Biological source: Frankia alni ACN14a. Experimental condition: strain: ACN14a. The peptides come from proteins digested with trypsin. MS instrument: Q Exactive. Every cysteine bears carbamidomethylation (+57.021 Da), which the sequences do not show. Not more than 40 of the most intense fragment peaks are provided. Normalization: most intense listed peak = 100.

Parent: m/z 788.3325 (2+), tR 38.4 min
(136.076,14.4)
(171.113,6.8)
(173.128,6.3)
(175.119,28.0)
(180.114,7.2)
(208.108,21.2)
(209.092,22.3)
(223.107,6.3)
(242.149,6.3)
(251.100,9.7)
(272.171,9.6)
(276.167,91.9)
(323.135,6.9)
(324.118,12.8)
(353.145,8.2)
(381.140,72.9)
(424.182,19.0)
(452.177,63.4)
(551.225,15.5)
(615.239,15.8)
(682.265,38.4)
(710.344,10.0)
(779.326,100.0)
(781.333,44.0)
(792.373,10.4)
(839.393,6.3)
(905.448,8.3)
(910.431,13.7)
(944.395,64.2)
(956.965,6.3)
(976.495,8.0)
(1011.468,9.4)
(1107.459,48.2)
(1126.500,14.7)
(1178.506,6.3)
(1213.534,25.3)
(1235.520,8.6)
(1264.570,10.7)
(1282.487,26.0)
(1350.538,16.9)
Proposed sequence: QPDGAYYVMCDTR (secure)
Modified residues: only the fixed ones | Molecular formula: C66H98N18O23S2 | Calculated mass: 1574.6494 Da | Precursor mass error: +0.7 ppm
Annotated peaks: {"y1": 175.12, "y2": 276.17, "y4": 551.23, "y5": 682.27, "y6": 781.33, "y7": 944.40, "y8": 1107.46, "y9": 1178.51, "y10": 1235.52, "y11": 1350.54, "b2-H2O": 208.11, "b2-NH3": 209.09, "b3-H2O": 323.14, "b3-NH3": 324.12, "b4-NH3": 381.14, "b5-NH3": 452.18, "b6-NH3": 615.24, "b11-H2O": 1282.49, "prec-H2O++": 779.33, "Y immonium": 136.08}
Probable co-eluting peptide: YSISDTAEYGDVTR (2+, m/z 788.86): b2 251.10, y6 710.34, y7 839.39, y8 910.43, y9 1011.47, y10 1126.50, y11 1213.53